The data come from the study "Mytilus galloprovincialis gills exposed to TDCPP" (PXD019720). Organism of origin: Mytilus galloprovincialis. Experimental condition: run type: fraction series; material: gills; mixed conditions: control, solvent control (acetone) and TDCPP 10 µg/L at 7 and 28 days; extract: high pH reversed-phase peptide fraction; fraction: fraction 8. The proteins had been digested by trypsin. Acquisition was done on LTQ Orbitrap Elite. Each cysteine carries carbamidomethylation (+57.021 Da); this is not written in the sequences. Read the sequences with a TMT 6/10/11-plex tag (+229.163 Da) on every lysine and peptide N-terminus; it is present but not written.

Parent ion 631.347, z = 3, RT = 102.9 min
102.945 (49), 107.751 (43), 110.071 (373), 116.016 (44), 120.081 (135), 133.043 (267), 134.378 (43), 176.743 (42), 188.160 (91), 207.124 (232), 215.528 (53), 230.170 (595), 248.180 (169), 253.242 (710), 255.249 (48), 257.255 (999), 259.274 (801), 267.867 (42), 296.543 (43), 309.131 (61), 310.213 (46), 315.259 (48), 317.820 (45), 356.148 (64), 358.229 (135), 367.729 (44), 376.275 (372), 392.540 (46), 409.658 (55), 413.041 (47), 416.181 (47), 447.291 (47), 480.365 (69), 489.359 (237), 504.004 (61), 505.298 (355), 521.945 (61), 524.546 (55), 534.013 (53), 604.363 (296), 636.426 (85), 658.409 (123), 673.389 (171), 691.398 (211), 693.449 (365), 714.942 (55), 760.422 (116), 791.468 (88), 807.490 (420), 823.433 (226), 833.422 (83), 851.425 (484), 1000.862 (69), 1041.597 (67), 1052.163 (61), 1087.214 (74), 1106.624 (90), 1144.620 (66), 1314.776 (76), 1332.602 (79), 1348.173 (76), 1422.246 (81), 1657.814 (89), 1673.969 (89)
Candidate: QFVSCPHNGFIK [almost certain, 99%]
Formula: C81[13C]8H136N20[15N]2O21S
Theoretical neutral mass: 1891.0180 Da
Intensity explained: 48%
Bond coverage: 10 of 11
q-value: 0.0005
Protein: Uncharacterized protein (MGAL_10B059614, A0A8B6GGY4)
Residues: 137-148
Protein's organism: Mytilus galloprovincialis
Neutral mass: 1891.019 Da
Order not shown by the fragments: P6-H7
Fragment annotation:
102.945 49 ?
107.751 43 ?
110.071 373 imm H
116.016 44 ?
120.081 135 imm F
133.043 267 imm C(cam)
134.378 43 ?
176.743 42 ?
188.160 91 ?
207.124 232 ?
215.528 53 ?
230.170 595 whole tag
248.180 169 ?
253.242 710 ?
255.249 48 ?
257.255 999 ?
259.274 801 ?
267.867 42 ?
296.543 43 ?
309.131 61 internal HNG
310.213 46 ?
315.259 48 ?
317.820 45 ?
356.148 64 ?
358.229 135 b1
367.729 44 ?
376.275 372 y1
392.540 46 ?
409.658 55 ?
413.041 47 ?
416.181 47 ?
447.291 47 ?
480.365 69 ?
489.359 237 y2
504.004 61 ?
505.298 355 b2
521.945 61 ?
524.546 55 ?
534.013 53 ?
604.363 296 b3
636.426 85 y3
658.409 123 ?
673.389 171 b4-H2O
691.398 211 b4
693.449 365 y4
714.942 55 ?
760.422 116 ?
791.468 88 ?
807.490 420 y5
823.433 226 a5
833.422 83 b5-H2O
851.425 484 b5
1000.862 69 ?
1041.597 67 y7
1052.163 61 ?
1087.214 74 ?
1106.624 90 ?
1144.620 66 ?
1314.776 76 ?
1332.602 79 ?
1348.173 76 ?
1422.246 81 ?
1657.814 89 ?
1673.969 89 ?